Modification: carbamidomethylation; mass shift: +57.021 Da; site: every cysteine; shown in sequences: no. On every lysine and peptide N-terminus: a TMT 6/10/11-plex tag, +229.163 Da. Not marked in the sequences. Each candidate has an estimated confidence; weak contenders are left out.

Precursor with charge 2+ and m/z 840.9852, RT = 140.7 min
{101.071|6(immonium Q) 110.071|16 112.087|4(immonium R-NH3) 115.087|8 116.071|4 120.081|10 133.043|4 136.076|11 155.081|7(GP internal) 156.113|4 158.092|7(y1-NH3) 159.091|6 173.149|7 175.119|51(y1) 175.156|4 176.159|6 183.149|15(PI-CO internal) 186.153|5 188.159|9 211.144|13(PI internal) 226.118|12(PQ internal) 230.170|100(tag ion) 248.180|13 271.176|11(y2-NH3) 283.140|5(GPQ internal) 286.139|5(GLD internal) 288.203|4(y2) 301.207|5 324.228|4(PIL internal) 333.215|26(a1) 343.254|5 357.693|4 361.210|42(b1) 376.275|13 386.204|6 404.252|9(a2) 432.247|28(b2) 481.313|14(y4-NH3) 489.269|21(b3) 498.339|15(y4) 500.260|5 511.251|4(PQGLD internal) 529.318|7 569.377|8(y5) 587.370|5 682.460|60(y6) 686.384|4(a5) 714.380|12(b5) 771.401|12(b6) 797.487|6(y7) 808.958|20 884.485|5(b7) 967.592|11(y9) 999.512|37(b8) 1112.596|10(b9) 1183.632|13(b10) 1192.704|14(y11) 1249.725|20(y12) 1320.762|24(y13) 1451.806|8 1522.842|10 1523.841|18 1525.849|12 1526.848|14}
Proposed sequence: MAGPQGLDLAPILR
ID confidence: near certain
Mods: only the fixed ones
Chemical formula: C72[13C]4H130N19[15N]O20S
Precursor error: -2.2 ppm
Matched intensity: 73%
Cleavages seen: 11 of 13
Residues the ladder does not order: P4-Q5, P11-I12

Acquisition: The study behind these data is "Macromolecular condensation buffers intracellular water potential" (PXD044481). The sample was sourced from Mus musculus. The sample: material: primary lung fibroblasts; tmt channels: control, hypoosmotic, hyperosmotic, low temperature, high temperature (duplicates) mixed in one run. Proteins were proteolysed with trypsin. Mass spectrometer Q Exactive, fragmentation HCD.